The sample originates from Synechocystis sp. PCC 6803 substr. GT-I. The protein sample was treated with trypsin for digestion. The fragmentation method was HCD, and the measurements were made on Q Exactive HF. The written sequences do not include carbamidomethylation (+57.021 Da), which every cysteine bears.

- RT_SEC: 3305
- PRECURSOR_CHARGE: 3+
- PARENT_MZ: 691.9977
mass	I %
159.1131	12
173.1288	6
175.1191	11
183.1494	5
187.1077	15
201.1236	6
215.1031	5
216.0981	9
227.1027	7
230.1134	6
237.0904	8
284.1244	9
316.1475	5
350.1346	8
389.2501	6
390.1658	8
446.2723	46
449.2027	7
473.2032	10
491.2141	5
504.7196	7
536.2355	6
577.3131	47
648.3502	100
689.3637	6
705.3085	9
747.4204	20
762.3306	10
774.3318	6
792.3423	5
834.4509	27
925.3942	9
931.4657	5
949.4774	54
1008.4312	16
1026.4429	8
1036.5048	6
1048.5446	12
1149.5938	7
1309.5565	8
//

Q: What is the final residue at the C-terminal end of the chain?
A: R, arginine.

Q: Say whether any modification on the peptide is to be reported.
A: None.

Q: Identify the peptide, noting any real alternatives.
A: VSFDSPEYTVDSVAMGTLR
Certainty: 99%

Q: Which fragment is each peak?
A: 648.3502 y6, 949.4774 y9, 577.3131 y5, 446.2723 y4, 834.4509 y8, 747.4204 y7, 1008.4312 b9-H2O, 187.1077 b2, 1048.5446 y10, 159.1131 a2, 175.1191 y1, 762.3306 b7, 705.3085 int PEYTVD, 925.3942 b8, 390.1658 int PEY, 350.1346 int SFD, 1309.5565 b12-H2O, 1026.4429 b9, 1149.5938 y11, 449.2027 b4, 227.1027 int PE, 536.2355 b5, 389.2501 y3, 201.1236 int TV, 173.1288 int TV-CO, 215.1031 int VD, 491.2141 int PEYT, 931.4657 y9-H2O

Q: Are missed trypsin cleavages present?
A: None present.

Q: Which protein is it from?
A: GDP-mannose 4,6-dehydratase (rfbD, P72586), residues 96 to 114.

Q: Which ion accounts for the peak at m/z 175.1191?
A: m/z: 175.1191 | Ion: y1 | Description: the last residue (R), charge 1+

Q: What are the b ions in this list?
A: b2, b4, b5, b7, b8 and b9.